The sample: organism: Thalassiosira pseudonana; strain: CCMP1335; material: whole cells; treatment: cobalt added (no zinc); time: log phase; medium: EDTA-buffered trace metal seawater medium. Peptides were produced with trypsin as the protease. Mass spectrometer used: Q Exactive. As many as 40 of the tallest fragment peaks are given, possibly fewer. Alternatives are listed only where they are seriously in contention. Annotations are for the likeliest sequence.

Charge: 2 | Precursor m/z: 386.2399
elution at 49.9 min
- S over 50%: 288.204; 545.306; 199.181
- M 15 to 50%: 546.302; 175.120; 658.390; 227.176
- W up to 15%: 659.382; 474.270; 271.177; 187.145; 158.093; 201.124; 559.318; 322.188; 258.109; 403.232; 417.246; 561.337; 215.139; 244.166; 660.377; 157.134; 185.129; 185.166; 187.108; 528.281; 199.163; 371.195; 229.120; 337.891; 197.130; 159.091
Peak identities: int(LA-CO) 157.134, y1-NH3 158.093, y1 175.120, int(LA) 185.129, a2 199.181, int(DI-CO) 201.124, b2 227.176, int(DI) 229.120, int(AAD) 258.109, y2-NH3 271.177, y2 288.204, int(LAAD) 371.195, y3 403.232, y4 474.270, y5-NH3 528.281, y5 545.306, y6 658.390
Interpretation: LLAADIR, probability 0.50; alternatively LLAADLR, probability 0.50
These differ only by I and L, which have the same mass.